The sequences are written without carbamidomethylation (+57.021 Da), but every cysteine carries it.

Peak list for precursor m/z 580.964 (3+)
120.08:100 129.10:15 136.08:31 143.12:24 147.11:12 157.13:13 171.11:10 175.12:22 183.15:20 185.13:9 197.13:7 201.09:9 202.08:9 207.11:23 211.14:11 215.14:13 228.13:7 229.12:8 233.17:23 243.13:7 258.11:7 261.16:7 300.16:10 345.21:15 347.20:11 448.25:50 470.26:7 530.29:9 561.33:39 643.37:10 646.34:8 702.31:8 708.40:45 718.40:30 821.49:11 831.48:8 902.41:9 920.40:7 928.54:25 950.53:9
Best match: EGYEQLAEIFLTTAR, 99%
Modified residues: none
Formula: C78H121N19O26
Calculated monoisotopic mass: 1739.8730 Da
Neutral mass: 1739.870 Da
Peak labels: 120.08 is F immonium; 136.08 is Y immonium; 157.13 is internal-LA-28; 175.12 is y1; 185.13 is internal-LA; 197.13 is internal-LT-18; 201.09 is internal-AE; 215.14 is internal-LT; 233.17 is internal-IF-28; 243.13 is internal-EI; 258.11 is internal-EQ; 261.16 is internal-IF; 347.20 is y3; 448.25 is y4; 561.33 is y5; 702.31 is b6-18; 708.40 is y6; 821.49 is y7; 920.40 is b8; 950.53 is y8

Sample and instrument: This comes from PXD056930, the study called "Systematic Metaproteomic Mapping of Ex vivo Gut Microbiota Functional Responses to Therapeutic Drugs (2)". The sample: organism: human gut metagenome; material: feces (ex vivo cultured gut microbiota). The protease used was trypsin. These are HCD spectra acquired on Orbitrap Exploris 480.